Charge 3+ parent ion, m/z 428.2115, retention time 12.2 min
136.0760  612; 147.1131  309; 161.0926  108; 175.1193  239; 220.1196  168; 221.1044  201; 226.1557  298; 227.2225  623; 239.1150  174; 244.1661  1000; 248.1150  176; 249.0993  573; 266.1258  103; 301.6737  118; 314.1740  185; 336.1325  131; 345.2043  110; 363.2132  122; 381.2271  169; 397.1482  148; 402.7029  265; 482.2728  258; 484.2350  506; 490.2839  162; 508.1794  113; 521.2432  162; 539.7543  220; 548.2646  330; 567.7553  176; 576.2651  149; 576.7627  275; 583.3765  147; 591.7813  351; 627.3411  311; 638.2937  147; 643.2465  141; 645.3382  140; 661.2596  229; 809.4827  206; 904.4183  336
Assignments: {"136.0760": "immonium Y", "147.1131": "y1", "226.1557": "y2-H2O", "244.1661": "y2", "363.2132": "y3-H2O", "381.2271": "y3", "397.1482": "int HSGD", "482.2728": "y4", "521.2432": "y9++", "576.2651": "y10-H2O++", "576.7627": "y10-NH3++", "638.2937": "b6", "645.3382": "y5", "904.4183": "y8"}
Leading candidate: IQHSGDYTHPK
ID confidence: 0.99
Chemical formula: C56H83N17O18; Monoisotopic mass: 1281.6102 Da; Matched intensity: 40%; Bonds covered: 7 of 10; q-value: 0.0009; Protein match: Trafficking protein particle complex subunit 8 isoform X1 (trappc8, A0AA58BSJ9); Location: 201-211; Organism: Danio rerio; Observed mass: 1281.613 Da

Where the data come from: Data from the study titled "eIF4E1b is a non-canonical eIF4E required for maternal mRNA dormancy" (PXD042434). The sample originates from Danio rerio. For digestion, trypsin was used. The method of fragmentation was HCD.